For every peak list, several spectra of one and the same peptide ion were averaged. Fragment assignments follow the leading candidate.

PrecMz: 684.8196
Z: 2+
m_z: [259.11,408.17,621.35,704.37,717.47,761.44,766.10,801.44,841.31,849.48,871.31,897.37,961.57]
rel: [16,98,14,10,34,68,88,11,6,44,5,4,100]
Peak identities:
y6: 704.37
y7: 761.44
y9: 961.57
b3: 408.17
b2-H2O: 259.11
Possible sequences:
* M[Oxidation]EMLSGAEMVVR (low, 50%)
* MEM[Oxidation]LSGAEMVVR (low, 40%)
The fragments leave the site open.
Protein: Acetolactate synthase isozyme 3 large subunit (ilvI, P00893); Organism: Escherichia coli

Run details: The sample was prepared from Escherichia coli. The data were collected using HCD fragmentation. MS2 resolution: low (0.5 m/z tolerance).